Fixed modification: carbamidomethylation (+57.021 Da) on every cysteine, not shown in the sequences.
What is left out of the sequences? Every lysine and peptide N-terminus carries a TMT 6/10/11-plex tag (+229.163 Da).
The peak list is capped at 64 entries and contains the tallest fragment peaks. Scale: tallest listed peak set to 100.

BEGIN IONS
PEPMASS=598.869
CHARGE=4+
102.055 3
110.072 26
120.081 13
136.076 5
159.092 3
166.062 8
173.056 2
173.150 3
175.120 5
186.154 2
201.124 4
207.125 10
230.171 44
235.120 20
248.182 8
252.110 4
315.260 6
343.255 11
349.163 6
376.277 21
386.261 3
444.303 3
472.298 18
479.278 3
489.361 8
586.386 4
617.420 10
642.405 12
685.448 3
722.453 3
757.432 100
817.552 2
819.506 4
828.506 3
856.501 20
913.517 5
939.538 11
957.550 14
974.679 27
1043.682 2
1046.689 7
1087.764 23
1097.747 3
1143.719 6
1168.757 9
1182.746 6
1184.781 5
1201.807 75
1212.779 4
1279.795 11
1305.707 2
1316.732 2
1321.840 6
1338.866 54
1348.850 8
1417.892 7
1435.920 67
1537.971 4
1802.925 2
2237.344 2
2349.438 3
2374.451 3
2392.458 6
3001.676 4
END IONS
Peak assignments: 376.28 [y1 +K] | 489.36 [y2 +L] | 617.42 [y3 +Q] | 974.68 [y4 +K] | 1087.76 [y5 +I] | 1201.81 [y6 +N] | 1338.87 [y7 +H] | 1435.92 [y8 +P] | 343.26 [b1 +I] | 472.30 [b2 +E] | 642.41 [b4 +LG] | 757.43 [b5 +D] | 856.50 [b6 +V] | 957.55 [b7 +T] | 1305.71 [b10 +PHN] | 1184.78 [y6-NH3] | 1321.84 [y7-NH3] | 939.54 [b7-H2O] | 315.26 [a1] | 444.30 [a2] | 828.51 [a6] | 2392.46 [precursor] | 173.06 [int(GD)] | 201.12 [int(VT)] | 207.13 [int(PH-CO)] | 235.12 [int(PH)] | 252.11 [int(HN)] | 349.16 [int(PHN)] | 722.45 [int(HNIK)] | 819.51 [int(PHNIK)] | 102.06 [imm E] | 110.07 [imm H] | 230.17 [whole tag]
What it could be:
* IELGDVTPHNIKQLK: high
Modified residues: only the fixed ones
Chemical formula: C100[13C]12H189N24[15N]3O29
Intensity explained: 81%
Backbone bonds with an ion: 13 of 14
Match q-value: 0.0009
Protein: N-alpha-acetyltransferase 50 (NAA50, Q9GZZ1)

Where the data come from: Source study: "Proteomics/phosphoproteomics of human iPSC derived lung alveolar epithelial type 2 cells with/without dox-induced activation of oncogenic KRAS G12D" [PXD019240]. The sample was taken from Homo sapiens. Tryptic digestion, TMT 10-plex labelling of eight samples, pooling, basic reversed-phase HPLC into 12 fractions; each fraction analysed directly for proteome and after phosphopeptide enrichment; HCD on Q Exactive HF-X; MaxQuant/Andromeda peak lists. Recorded for this sample: strain: iPSC line with NKX2-1 GFP and SFTPC tdTomato reporters; material: iPSC-derived alveolar epithelial type 2 cells; genotype: doxycycline-inducible KRAS G12D in AAVS1; extract: whole proteome; tmt mix: doxycycline vs vehicle. Protein cleavage by trypsin. Note that the instrument was Q Exactive HF-X. Fragment peaks have been charge-reduced to 1+ wherever their charge could be determined.